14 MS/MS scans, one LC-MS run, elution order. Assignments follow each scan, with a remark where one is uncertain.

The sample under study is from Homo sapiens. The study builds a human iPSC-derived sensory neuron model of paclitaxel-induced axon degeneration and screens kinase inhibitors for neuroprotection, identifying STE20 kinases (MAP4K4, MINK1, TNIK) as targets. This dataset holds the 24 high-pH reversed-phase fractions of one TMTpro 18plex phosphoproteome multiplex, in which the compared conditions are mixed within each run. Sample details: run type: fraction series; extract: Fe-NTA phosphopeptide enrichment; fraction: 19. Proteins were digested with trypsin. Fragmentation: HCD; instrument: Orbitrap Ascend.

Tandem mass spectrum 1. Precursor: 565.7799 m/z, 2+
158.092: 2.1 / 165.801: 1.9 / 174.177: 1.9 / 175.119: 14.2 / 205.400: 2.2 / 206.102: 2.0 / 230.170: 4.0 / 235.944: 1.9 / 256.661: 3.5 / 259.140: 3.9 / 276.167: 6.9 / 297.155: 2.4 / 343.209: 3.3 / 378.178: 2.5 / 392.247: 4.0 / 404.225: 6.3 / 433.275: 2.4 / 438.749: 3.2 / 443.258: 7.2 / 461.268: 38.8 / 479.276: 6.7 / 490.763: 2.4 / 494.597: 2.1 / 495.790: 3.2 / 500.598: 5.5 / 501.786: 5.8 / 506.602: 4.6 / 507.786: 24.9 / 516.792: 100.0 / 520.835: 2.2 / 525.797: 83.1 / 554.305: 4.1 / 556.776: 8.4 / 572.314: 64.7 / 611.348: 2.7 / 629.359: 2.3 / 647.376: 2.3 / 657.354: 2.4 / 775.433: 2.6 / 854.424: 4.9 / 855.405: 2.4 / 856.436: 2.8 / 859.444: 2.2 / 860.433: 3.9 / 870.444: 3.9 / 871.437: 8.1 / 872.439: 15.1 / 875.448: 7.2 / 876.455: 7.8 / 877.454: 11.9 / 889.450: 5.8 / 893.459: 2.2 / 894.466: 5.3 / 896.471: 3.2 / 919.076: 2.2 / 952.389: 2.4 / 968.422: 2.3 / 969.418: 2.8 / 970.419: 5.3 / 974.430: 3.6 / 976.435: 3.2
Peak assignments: 158.092 y1-NH3, 175.119 y1, 259.140 y2-NH3, 276.167 y2, 297.155 internal-PAQ, 392.247 b1, 404.225 y3, 461.268 b2-H3PO4, 516.792 p-H3PO4^2+, 554.305 y5-H2O, 556.776 p-H2O^2+, 572.314 y5, 629.359 b4-H3PO4
Best match: (tmtpro)-SS(ph)PAQTR
Estimated confidence: 95%

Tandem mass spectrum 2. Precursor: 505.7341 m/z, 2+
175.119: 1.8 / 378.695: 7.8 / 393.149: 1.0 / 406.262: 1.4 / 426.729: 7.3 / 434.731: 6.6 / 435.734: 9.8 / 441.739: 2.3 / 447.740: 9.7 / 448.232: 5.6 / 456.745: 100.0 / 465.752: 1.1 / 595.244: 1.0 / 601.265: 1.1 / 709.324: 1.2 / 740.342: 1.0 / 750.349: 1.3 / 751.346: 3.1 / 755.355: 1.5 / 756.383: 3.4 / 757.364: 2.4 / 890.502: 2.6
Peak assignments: none
Best match: unidentified

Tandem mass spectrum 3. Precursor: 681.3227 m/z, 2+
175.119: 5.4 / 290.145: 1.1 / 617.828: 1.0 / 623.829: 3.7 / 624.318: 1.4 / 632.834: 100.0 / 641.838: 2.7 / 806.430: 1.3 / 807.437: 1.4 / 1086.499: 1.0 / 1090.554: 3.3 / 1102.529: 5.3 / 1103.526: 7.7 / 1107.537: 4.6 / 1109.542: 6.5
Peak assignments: 175.119 y1, 290.145 y2, 806.430 b6
Best match: (tmtpro)-GQASSAVS(ph)DR
Estimated confidence: 80%
Alternatives: (tmtpro)-GQASS(ph)AVSDR [5%]
Localization is not certain.

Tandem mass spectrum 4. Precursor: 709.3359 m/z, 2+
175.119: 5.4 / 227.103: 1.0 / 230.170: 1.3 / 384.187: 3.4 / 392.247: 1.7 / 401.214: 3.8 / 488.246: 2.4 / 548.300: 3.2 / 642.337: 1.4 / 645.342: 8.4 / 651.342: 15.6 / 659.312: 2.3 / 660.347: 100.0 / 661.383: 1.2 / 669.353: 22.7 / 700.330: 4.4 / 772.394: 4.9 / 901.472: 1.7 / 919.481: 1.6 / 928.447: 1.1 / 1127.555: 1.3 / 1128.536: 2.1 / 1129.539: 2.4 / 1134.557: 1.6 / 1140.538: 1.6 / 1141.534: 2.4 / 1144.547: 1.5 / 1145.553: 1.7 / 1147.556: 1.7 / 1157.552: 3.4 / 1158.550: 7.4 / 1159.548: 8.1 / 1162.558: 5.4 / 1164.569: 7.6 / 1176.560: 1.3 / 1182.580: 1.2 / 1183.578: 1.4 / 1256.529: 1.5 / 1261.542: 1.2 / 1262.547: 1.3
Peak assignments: 175.119 y1, 227.103 internal-PE, 384.187 y3-NH3, 392.247 b1, 401.214 y3, 488.246 y4, 548.300 b3-H3PO4, 659.312 y6, 660.347 p-H3PO4^2+, 661.383 b4-H3PO4, 700.330 p-H2O^2+, 772.394 y7, 919.481 b7-H3PO4, 928.447 y9-H3PO4
Best match: (tmtpro)-SSS(ph)LGNSPER
Estimated confidence: 55%
Alternatives: (tmtpro)-SS(ph)SLGNSPER [40%]
Localization is not certain.

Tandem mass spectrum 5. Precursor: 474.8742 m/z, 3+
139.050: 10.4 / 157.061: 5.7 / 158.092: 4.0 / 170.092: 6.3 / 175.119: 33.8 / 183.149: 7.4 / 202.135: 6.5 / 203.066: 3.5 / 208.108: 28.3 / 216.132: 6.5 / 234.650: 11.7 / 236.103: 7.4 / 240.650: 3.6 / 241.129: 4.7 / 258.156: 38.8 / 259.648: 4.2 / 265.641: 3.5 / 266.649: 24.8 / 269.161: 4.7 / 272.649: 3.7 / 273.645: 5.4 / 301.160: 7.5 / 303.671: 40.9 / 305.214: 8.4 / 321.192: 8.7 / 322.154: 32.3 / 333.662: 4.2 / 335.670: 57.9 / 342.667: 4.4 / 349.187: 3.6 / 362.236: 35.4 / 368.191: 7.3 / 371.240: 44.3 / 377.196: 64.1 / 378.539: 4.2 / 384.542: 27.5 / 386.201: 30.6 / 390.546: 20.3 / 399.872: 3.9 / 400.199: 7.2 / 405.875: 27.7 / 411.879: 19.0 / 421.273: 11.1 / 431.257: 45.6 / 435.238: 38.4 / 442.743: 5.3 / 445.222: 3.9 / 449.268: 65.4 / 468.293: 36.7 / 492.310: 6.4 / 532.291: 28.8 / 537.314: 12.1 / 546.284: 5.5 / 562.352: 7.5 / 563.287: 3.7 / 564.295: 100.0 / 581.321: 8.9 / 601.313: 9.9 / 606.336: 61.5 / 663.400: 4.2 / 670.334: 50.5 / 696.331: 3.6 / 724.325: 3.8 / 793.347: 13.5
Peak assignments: 158.092 y1-NH3, 175.119 y1, 234.650 y4-CH4SO^2+, 258.156 y2-CH4SO, 266.649 y4^2+, 301.160 y5-H3PO4^2+, 305.214 tag ion, 322.154 y2, 362.236 b1, 371.240 y3-CH4SO, 421.273 a2, 431.257 b2-H2O, 435.238 y3, 449.268 b2, 468.293 y4-CH4SO, 532.291 y4, 546.284 b3-H2O, 564.295 b3, 601.313 y5-H3PO4, 696.331 a4, 724.325 b4, 793.347 b5-H3PO4
Best match: (tmtpro)-GSDC(cam)S(ph)PIM(ox)R
Estimated confidence: 99%

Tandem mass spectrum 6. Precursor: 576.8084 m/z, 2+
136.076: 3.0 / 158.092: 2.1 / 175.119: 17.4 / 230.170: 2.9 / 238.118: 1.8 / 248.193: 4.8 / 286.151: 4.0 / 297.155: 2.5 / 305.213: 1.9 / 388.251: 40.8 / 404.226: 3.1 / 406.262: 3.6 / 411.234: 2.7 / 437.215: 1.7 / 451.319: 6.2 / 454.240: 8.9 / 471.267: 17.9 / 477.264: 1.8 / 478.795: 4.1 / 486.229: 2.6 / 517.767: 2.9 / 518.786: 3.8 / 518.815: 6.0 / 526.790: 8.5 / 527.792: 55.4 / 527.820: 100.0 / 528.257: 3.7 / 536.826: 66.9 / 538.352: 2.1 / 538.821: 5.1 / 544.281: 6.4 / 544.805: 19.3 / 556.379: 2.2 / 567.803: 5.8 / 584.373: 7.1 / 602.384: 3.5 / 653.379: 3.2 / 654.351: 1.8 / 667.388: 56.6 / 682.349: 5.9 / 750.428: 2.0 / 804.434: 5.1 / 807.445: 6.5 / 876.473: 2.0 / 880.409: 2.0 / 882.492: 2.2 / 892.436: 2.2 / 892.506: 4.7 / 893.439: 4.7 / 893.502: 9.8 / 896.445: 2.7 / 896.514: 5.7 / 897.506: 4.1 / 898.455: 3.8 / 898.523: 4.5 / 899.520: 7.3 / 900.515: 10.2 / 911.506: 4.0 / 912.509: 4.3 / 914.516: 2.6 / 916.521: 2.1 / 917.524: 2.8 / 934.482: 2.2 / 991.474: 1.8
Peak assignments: none
Best match: unknown

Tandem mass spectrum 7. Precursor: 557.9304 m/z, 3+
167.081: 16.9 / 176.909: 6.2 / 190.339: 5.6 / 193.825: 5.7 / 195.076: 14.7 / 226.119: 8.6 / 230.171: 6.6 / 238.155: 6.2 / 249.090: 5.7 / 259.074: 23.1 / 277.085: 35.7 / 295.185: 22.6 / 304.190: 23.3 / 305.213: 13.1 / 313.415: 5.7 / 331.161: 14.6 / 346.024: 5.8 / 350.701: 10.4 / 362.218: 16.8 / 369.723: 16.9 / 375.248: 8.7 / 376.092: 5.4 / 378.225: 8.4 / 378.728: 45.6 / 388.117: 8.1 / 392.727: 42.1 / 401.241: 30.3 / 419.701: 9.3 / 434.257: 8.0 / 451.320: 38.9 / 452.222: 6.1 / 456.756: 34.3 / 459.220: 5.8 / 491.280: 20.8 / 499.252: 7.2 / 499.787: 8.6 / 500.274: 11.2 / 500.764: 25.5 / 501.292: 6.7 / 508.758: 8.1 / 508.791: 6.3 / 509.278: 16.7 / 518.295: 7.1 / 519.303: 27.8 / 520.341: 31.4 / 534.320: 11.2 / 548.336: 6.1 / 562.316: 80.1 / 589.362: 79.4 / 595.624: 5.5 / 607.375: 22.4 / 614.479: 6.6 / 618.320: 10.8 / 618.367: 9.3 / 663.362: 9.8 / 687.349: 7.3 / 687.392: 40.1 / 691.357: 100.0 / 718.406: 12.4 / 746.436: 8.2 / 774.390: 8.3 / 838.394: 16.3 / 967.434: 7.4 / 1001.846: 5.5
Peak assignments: 304.190 y3-H3PO4^2+, 305.213 tag ion, 434.257 b1, 451.320 y1, 491.280 b2, 520.341 y2-H3PO4, 534.320 a3, 562.316 b3, 607.375 y3-H3PO4, 618.320 y2, 663.362 a4, 691.357 b4, 774.390 b5-CH4SO, 838.394 b5, 967.434 b6
Best match: (tmtpro)-EGAEM(ox)ESS(ph)K(tmtpro)
Estimated confidence: 95%

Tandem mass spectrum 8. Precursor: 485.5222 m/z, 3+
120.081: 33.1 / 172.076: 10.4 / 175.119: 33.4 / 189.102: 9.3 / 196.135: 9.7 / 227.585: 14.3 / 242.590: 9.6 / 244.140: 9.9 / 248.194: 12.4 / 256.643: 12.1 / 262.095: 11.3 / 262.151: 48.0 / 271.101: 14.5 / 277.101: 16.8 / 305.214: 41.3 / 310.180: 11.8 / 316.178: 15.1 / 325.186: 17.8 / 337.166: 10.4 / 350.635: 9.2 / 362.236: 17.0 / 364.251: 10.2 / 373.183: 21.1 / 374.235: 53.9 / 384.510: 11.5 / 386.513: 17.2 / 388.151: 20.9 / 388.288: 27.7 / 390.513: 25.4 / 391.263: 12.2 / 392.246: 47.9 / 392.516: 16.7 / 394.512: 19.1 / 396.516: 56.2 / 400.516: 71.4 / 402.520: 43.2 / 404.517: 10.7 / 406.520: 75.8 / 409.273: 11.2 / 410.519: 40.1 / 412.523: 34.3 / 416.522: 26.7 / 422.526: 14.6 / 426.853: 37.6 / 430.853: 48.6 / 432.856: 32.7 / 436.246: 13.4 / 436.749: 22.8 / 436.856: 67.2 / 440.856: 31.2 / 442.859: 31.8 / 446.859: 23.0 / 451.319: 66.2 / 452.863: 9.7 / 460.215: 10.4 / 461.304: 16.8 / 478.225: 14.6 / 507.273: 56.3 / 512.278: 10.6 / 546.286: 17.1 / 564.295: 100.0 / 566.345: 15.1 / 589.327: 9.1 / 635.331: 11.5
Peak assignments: none
Best match: no peptide assigned

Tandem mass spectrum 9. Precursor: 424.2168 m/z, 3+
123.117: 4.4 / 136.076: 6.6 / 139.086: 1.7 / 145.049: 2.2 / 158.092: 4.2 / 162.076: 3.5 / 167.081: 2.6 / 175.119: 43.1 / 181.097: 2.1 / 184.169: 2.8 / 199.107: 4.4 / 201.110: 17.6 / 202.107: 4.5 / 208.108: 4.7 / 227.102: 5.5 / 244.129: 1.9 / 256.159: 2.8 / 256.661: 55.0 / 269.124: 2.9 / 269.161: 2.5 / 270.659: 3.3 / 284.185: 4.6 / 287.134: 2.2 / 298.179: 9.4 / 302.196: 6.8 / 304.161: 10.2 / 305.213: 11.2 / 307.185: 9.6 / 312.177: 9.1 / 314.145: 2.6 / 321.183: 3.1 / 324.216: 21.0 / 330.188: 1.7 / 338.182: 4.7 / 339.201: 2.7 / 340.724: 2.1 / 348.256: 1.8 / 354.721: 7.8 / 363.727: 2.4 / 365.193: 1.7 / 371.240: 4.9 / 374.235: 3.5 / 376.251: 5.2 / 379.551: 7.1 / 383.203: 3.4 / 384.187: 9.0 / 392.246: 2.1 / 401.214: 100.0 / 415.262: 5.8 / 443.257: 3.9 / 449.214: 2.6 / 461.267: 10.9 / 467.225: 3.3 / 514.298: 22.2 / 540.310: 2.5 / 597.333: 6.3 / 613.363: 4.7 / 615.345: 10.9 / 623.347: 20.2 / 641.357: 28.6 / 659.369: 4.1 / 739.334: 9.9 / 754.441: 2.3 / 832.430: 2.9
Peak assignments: 158.092 y1-NH3, 175.119 y1, 181.097 internal-PT-H2O, 199.107 internal-PT, 201.110 y3^2+, 227.102 internal-PE, 287.134 y2-NH3, 304.161 y2, 305.213 tag ion, 383.203 y3-H2O, 384.187 y3-NH3, 392.246 b1, 401.214 y3, 461.267 b2-H3PO4, 514.298 y4, 597.333 y5-H2O, 615.345 y5, 659.369 b4-H3PO4, 739.334 b4-H2O
Best match: (tmtpro)-SS(ph)PTLPER
Estimated confidence: 95%

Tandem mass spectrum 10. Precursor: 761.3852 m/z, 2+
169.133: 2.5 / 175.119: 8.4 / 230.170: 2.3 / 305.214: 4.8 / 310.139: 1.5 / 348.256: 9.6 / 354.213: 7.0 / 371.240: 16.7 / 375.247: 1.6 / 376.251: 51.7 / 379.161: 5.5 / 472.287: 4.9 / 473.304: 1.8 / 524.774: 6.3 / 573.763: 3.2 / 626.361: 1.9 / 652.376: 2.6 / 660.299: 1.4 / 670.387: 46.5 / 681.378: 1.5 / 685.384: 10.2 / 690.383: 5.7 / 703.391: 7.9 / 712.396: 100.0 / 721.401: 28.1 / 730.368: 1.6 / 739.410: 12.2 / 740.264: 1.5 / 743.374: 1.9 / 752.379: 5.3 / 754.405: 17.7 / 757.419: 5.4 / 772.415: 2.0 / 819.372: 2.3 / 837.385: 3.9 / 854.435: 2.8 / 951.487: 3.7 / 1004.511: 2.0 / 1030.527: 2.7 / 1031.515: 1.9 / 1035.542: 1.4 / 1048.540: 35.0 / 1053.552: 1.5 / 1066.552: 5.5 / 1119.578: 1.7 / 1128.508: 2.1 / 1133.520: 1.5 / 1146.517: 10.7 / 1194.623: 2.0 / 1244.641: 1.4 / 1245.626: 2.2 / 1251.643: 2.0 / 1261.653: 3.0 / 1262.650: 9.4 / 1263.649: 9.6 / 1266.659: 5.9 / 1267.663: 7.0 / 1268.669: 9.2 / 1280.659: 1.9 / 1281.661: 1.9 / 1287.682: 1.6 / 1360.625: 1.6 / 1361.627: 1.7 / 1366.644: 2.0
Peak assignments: 175.119 y1, 305.214 tag ion, 310.139 internal-PPD, 348.256 a1, 354.213 y3-NH3, 371.240 y3, 376.251 b1, 472.287 y4, 473.304 b2, 524.774 y10-H3PO4^2+, 573.763 y10^2+, 652.376 y6-H2O, 670.387 y6, 685.384 b4, 712.396 p-H3PO4^2+, 739.410 y7-H3PO4, 752.379 p-H2O^2+, 754.405 b5-H3PO4, 819.372 y7-H2O, 837.385 y7, 854.435 y8-H3PO4, 951.487 y9-H3PO4, 1048.540 y10-H3PO4, 1053.552 b8-H3PO4, 1128.508 y10-H2O, 1133.520 b8-H2O, 1146.517 y10
Best match: (tmtpro)-APPDS(ph)PTTPVR
Estimated confidence: 98%

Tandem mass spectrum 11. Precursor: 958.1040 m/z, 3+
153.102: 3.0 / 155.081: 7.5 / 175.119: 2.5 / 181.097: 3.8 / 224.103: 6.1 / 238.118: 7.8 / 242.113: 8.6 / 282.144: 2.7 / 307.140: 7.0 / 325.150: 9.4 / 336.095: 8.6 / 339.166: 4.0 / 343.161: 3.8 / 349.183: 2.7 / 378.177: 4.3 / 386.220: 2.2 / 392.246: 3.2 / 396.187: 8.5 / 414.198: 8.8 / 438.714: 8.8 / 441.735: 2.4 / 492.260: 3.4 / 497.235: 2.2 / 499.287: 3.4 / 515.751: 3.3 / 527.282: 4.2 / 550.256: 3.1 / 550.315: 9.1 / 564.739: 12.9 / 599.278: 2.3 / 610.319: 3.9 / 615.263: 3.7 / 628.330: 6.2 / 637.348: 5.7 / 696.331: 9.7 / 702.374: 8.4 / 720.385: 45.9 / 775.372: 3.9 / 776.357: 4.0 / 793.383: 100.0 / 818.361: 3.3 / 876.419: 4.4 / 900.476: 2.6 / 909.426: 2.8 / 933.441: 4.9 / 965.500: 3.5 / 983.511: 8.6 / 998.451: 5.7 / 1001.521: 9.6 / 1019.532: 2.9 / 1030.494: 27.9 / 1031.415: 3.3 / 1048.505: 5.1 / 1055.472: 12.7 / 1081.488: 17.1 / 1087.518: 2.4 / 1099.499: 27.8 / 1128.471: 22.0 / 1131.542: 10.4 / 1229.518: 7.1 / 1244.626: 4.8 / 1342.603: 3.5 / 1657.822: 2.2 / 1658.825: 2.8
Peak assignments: 155.081 internal-PG, 175.119 y1, 224.103 internal-PGS-H2O, 242.113 internal-PGS, 282.144 internal-PPS, 336.095 internal-PGT(ph), 343.161 internal-TPGS, 349.183 y3, 392.246 b1, 414.198 internal-PGSTA, 438.714 y8-H3PO4^2+, 515.751 y10-H3PO4^2+, 527.282 internal-PGSTAI, 550.315 b3, 564.739 y10^2+, 599.278 y5, 615.263 y11^2+, 637.348 b4, 696.331 y6, 720.385 b5-H3PO4, 775.372 y7-H2O, 776.357 y7-NH3, 793.383 y7, 818.361 b5, 876.419 y8-H3PO4, 933.441 y9-H3PO4, 998.451 b7-H2O, 1019.532 b8-H3PO4, 1030.494 y10-H3PO4, 1031.415 y9, 1099.499 b8-H2O, 1128.471 y10, 1131.542 y11-H3PO4, 1229.518 y11, 1244.626 y12-H3PO4, 1342.603 y12, 1657.822 y17-H3PO4, 1658.825 y17-H3PO4 isotope
Best match: (tmtpro)-SGTST(ph)PTTPGSTAITPGT(ph)PPSYSSR
Estimated confidence: 95%

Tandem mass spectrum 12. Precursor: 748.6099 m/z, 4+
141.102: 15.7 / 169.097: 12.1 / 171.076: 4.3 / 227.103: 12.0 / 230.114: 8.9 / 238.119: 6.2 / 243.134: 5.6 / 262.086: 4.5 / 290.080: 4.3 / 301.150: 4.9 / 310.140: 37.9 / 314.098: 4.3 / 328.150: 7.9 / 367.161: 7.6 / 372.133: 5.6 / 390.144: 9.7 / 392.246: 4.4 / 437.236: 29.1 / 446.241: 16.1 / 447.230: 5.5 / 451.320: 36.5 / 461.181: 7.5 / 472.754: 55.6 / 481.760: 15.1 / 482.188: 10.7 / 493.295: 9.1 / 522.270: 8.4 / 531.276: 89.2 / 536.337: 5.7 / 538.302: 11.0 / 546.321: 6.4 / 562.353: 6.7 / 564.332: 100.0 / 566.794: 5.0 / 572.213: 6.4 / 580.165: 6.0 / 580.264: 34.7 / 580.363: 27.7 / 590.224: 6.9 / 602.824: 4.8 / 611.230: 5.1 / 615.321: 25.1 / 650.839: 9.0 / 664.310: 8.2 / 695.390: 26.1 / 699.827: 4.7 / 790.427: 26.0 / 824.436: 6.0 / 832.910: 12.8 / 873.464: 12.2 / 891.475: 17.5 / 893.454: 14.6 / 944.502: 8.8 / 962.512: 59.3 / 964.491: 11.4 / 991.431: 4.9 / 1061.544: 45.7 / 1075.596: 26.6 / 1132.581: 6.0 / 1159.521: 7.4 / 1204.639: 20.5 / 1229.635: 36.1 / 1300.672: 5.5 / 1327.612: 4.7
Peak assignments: 141.102 internal-AP-CO, 169.097 internal-AP, 227.103 internal-PE, 230.114 internal-TQ, 243.134 internal-IE, 262.086 internal-C(cam)T, 290.080 internal-EC(cam), 301.150 internal-TQA, 310.140 internal-PET-H2O, 328.150 internal-PET, 372.133 internal-C(cam)TQ-H2O, 390.144 internal-C(cam)TQ, 392.246 b1, 447.230 y5-H3PO4^2+, 451.320 y1, 461.181 internal-C(cam)TQA, 493.295 b2, 531.276 y7-H3PO4^2+, 536.337 a3, 546.321 b3-H2O, 562.353 y2-H2O, 564.332 b3, 566.794 y8-H3PO4^2+, 580.165 internal-PAS(ph)ED, 580.264 y7^2+, 580.363 y2, 615.321 y9-H3PO4^2+, 650.839 y10-H3PO4^2+, 664.310 y9^2+, 695.390 y3, 699.827 y10^2+, 790.427 b5, 824.436 y4, 873.464 b6-H2O, 891.475 b6, 893.454 y5-H3PO4, 944.502 b7-H2O, 962.512 b7, 964.491 y6-H3PO4, 991.431 y5, 1061.544 y7-H3PO4, 1075.596 b8, 1132.581 y8-H3PO4, 1159.521 y7, 1204.639 b9, 1229.635 y9-H3PO4, 1300.672 y10-H3PO4, 1327.612 y9
Best match: (tmtpro)-STAPETAIEC(cam)TQAPAPAS(ph)EDEK(tmtpro)
Estimated confidence: 99%

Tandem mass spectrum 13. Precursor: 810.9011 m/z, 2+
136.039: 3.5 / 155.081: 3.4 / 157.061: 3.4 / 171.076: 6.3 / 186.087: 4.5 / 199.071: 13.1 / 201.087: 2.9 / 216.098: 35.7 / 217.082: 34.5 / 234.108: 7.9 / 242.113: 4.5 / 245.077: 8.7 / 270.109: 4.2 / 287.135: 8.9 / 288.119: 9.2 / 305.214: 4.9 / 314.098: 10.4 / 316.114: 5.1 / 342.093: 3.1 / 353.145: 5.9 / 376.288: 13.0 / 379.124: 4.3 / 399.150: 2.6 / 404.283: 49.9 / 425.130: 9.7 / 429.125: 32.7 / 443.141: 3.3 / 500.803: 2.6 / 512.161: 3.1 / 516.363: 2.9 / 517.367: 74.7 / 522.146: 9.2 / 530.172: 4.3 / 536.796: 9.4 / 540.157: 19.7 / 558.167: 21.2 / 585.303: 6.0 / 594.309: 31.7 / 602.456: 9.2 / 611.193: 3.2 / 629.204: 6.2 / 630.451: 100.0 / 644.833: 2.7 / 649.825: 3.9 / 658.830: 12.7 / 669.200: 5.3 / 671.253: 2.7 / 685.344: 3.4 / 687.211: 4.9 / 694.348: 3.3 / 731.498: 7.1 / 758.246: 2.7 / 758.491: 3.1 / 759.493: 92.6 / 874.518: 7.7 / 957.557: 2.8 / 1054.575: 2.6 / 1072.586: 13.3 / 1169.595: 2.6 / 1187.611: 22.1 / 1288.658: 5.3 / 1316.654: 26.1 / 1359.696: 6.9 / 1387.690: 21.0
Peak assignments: none
Best match: none found

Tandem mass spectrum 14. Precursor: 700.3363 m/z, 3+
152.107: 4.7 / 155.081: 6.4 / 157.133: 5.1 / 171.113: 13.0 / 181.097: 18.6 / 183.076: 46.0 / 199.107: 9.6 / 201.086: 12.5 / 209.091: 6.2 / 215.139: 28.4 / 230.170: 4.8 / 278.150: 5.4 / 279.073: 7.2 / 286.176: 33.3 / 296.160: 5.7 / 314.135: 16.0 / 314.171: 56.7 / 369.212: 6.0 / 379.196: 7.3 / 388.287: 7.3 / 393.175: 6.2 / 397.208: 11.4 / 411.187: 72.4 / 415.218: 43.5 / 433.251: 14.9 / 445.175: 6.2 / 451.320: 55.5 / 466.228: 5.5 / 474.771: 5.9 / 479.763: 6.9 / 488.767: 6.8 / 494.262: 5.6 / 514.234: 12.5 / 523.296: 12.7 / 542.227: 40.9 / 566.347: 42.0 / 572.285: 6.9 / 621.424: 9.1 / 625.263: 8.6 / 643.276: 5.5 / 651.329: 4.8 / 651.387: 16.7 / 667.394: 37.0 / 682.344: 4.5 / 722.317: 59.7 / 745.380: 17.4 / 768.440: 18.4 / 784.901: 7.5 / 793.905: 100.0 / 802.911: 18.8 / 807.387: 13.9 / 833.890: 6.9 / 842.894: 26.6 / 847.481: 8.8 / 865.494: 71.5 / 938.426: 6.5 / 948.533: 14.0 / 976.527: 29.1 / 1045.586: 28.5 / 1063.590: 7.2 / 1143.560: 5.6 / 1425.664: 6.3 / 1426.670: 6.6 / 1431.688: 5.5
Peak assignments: 171.113 internal-TP-CO, 181.097 internal-TP-H2O, 183.076 b2-H2O, 199.107 internal-TP, 201.086 b2, 215.139 internal-LT, 279.073 internal-PT(ph), 286.176 a3, 296.160 b3-H2O, 314.135 internal-PTD, 314.171 b3, 397.208 b4-H2O, 411.187 internal-PPTD, 415.218 b4, 433.251 y5^2+, 445.175 internal-PTDM, 451.320 y1, 474.771 y6-H3PO4^2+, 494.262 b5-H2O, 523.296 y7-H3PO4^2+, 542.227 internal-PPTDM, 566.347 y2, 572.285 y7^2+, 667.394 y3, 745.380 y11-H3PO4^2+, 768.440 y4, 793.905 y12-H3PO4^2+, 807.387 b8-H2O, 833.890 y12-H2O^2+, 842.894 y12^2+, 847.481 y5-H2O, 865.494 y5, 938.426 b9-H2O, 948.533 y6-H3PO4, 1045.586 y7-H3PO4, 1143.560 y7
Best match: (ac)-SALTPPTDMPT(ph)PTTDK(tmtpro)
Estimated confidence: 99%